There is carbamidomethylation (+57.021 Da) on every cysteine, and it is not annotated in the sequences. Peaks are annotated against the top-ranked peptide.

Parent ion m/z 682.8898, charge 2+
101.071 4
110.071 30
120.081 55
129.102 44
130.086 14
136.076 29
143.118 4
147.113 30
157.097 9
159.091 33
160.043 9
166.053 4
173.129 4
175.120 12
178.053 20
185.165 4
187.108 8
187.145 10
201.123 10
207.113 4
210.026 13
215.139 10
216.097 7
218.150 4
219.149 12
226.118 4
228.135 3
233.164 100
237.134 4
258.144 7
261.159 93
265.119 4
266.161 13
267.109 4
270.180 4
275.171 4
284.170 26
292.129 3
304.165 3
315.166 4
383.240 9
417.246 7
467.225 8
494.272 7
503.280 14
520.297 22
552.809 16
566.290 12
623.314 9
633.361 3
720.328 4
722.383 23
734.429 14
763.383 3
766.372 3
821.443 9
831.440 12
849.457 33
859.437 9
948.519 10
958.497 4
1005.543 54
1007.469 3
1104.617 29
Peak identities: 147.113 = y(1), 284.170 = y(2), 383.240 = y(3), 520.297 = y(4), 734.429 = y(6), 849.457 = y(7), 948.519 = y(8), 1005.543 = y(9), 503.280 = y(9)^2, 1104.617 = y(10), 552.809 = y(10)^2, 261.159 = b(2), 417.246 = b(4), 129.102 = y(1)-H2O, 130.086 = y(1)-NH3, 266.161 = y(2)-H2O, 831.440 = y(7)-H2O, 494.272 = y(9)-H2O^2, 233.164 = a(2), 157.097 = int. VG, 187.145 = int. TI-CO, 215.139 = int. TI, 237.134 = int. HV, 304.165 = int. FVG, 467.225 = int. DTIH, 110.071 = imm H, 120.081 = imm F
Best match: LFVGVDTIHVHK (confidence 99%)
Formula: C64H101N17O16
Calculated monoisotopic mass: 1363.7612 Da
Precursor error: +2.8 ppm
Bond coverage: 9 of 11
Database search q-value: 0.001
Cleavage: one end was not made by the enzyme

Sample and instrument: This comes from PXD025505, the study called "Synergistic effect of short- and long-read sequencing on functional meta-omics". Sample details: organism: human gut metagenome; material: feces; clinical group: healthy; extract: protein fraction from sequential DNA/RNA/protein extraction, in-gel tryptic digest. The enzyme used for digestion was trypsin. Spectra were acquired on Q Exactive HF.